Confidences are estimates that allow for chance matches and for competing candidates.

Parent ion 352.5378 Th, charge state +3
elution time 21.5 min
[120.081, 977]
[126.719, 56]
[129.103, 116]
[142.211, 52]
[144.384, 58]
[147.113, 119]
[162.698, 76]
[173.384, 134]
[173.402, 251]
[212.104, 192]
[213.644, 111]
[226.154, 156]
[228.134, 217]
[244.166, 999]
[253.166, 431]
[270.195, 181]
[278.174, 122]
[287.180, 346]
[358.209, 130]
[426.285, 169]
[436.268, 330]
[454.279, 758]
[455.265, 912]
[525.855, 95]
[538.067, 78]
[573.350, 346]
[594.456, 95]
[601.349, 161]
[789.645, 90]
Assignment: LRPSFPNPK
ID confidence: high
Modifications: none; Formula: C49H78N14O12; Calculated mass: 1054.5924 Da; Mass error: -0.8 ppm; Intensity explained: 80%; Bond coverage: 6 of 8; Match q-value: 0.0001; Organism: Ferrimicrobium acidiphilum; Order not fixed by the main ion series: L1-R2, P3-S4
Annotation:
  120.081 immonium F
  129.103 y1-H2O
  147.113 y1
  212.104 int PN
  226.154 y2-H2O
  228.134 y4++
  244.166 y2
  253.166 b2-NH3
  270.195 b2
  358.209 y3
  426.285 a4
  436.268 b4-H2O
  454.279 b4
  455.265 y4
  573.350 a5
  601.349 b5

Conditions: Source species: Ferrimicrobium acidiphilum DSM 19497. Recorded for this sample: run type: fraction series; strain: DSM 19497; material: cells; fraction: basic reverse phase fraction 09. Proteins were cut into peptides with trypsin. Spectra from Orbitrap Fusion, fragmentation method HCD.